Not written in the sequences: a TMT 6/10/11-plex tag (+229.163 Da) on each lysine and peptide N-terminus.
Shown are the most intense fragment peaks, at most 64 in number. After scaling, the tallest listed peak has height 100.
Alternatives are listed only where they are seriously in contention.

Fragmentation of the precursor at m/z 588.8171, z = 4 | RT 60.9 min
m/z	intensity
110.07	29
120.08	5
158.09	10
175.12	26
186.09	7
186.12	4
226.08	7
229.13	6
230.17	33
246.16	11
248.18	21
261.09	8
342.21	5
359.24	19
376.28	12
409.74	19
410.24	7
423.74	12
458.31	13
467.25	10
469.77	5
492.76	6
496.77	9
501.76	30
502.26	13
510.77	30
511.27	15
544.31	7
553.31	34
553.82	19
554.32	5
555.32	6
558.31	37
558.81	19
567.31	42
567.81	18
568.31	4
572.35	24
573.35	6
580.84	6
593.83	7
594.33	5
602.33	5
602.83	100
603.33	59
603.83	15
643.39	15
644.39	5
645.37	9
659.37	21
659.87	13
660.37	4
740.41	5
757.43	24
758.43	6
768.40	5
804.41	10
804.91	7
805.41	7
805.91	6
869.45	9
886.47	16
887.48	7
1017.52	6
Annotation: y1 +R (175.12), y9 2+ (511.27), y10 2+ +L (567.81), y11 2+ +A (603.33), b3 2+ +ASA (230.17), b4 +L (572.35), b5 +A (643.39), y1-NH3 (158.09), y9-H2O 2+ (502.26), y10-H2O 2+ (558.81), imm F (120.08), b4 M+1 (573.35), b5 M+1 (644.39)
Best hit: ASALAKFALSSNSQDEVR
Est. probability: 65%
Precursor neutral mass: 2351.239 Da

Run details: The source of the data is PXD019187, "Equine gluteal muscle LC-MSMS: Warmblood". Organism of origin: Equus caballus. Digestion was done with trypsin. Acquisition instrument: Q Exactive HF. Fragment m/z values are accurate only to about 0.5.